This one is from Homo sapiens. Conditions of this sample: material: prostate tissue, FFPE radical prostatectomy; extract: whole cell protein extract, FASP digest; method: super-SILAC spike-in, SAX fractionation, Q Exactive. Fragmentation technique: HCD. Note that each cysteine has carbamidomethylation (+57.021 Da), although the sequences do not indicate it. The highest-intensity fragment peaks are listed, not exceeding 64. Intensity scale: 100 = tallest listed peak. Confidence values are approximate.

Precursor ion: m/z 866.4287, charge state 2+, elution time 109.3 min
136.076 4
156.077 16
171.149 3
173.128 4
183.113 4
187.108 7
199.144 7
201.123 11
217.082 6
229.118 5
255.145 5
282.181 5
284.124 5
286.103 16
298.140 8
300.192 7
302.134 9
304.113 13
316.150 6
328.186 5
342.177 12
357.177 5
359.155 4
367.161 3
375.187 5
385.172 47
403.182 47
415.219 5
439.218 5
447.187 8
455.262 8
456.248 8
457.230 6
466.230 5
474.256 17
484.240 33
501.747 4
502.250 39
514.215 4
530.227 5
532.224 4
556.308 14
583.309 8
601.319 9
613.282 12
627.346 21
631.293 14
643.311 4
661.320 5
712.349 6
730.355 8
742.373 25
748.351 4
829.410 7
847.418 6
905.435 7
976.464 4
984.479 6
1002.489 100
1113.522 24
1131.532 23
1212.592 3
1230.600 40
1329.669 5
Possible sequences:
* VSDTVVEPYN(deam)ATLSVH | confident
Modified residues: deamidation on N10 | Molecular formula: C76H118N18O28 | Monoisotopic mass: 1730.8363 Da | Matched intensity: 87% | Bond coverage: 14 of 15 | Measured neutral mass: 1730.843 Da | Residues whose order the peaks leave open: V1-S2
Annotation: 156.077 [y(1)], 255.145 [y(2)], 342.177 [y(3)], 455.262 [y(4)], 556.308 [y(5)], 627.346 [y(6)], 742.373 [y(7)], 905.435 [y(8)], 1002.489 [y(9)], 501.747 [y(9)++], 1131.532 [y(10)], 1230.600 [y(11)], 1329.669 [y(12)], 187.108 [b(2)], 302.134 [b(3)], 403.182 [b(4)], 502.250 [b(5)], 601.319 [b(6)], 730.355 [b(7)], 984.479 [y(9)-H2O], 1113.522 [y(10)-H2O], 1212.592 [y(11)-H2O], 284.124 [b(3)-H2O], 385.172 [b(4)-H2O], 484.240 [b(5)-H2O], 583.309 [b(6)-H2O], 712.349 [b(7)-H2O], 375.187 [a(4)], 474.256 [a(5)], 171.149 [internal VV-CO], 173.128 [internal TV-CO], 183.113 [internal TV-H2O], 199.144 [internal VV], 201.123 [internal TV], 217.082 [internal DT], 229.118 [internal VE], 282.181 [internal TVV-H2O], 286.103 [internal SDT-H2O], 298.140 [internal DTV-H2O], 300.192 [internal TVV], 304.113 [internal SDT], 316.150 [internal DTV], 328.186 [internal VVE], 415.219 [internal DTVV], 447.187 [internal PYN(deam)A], 661.320 [internal PYN(deam)ATL], 136.076 [Imm-Y]